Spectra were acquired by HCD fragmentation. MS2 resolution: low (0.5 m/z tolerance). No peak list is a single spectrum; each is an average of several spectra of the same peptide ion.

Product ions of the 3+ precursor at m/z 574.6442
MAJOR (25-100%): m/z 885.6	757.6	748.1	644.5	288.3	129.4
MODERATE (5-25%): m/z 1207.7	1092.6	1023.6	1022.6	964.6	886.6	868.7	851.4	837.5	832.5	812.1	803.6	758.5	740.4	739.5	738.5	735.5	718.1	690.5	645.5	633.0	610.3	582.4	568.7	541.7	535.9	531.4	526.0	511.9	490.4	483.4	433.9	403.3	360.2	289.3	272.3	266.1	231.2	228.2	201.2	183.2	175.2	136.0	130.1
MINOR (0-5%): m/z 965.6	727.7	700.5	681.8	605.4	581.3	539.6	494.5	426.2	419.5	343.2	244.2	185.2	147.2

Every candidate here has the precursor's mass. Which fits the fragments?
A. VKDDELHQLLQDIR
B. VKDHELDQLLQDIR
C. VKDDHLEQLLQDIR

A
Matched b and y ion counts: 24 for A, 19 for B and 20 for C.

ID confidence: 99%
Annotation:
y1 175.2
y2 288.3
y3 403.3
y4 531.4
y5 644.5
y6 757.6
y7 885.6
y8 1022.6
y8 2+ 511.9
y10 2+ 633.0
y11 2+ 690.5
y12 2+ 748.1
y13 2+ 812.1
y13 3+ 541.7
b2 228.2
b3 343.2
b6 700.5
b7 837.5
b7 2+ 419.5
b8 2+ 483.4
b12 2+ 718.1
y5 isotope 645.5
y6 isotope 758.5
y7 isotope 886.6
y8 isotope 1023.6